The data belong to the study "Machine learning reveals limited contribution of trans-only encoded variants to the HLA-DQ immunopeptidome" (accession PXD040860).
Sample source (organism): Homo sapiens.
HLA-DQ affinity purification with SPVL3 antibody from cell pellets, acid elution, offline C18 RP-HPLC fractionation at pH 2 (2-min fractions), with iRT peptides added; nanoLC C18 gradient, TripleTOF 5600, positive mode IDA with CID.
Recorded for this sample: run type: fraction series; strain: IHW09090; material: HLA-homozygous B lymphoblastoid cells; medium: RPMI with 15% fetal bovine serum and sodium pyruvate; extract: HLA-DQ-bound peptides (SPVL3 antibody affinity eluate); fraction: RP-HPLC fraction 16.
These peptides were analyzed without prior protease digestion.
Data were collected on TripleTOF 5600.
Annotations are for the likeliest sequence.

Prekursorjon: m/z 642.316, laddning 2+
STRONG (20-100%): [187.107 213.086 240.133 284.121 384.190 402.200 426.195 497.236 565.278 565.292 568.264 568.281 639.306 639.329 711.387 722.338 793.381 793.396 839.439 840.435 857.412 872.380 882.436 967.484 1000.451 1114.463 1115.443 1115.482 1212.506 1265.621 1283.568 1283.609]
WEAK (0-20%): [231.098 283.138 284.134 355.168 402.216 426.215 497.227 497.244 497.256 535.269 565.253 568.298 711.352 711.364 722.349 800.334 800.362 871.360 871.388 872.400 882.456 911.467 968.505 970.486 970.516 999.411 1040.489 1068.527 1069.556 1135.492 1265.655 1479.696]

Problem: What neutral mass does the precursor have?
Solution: The neutral mass is 1282.617 Da, from (m/z − 1.00728) × 2.

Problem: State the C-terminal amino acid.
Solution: Residue: threonine (T).

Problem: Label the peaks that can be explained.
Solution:
402.200 y4
213.086 b2
284.121 b3
355.168 b4
426.195 b5
497.236 b6
568.281 b7
639.306 b8
882.436 b11
231.098 y2-NH3
384.190 y4-H2O
840.435 y10-H2O
911.467 y11-H2O
722.349 b9-H2O
793.381 b10-H2O
240.133 int PAA
283.138 int PGQ

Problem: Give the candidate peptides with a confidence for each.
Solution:
- DPAAAAAATAAPGQT 0.99

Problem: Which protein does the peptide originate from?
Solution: Eukaryotic translation initiation factor 3 subunit F (EIF3F, O00303), residues 48 to 62.

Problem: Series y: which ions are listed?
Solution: y4.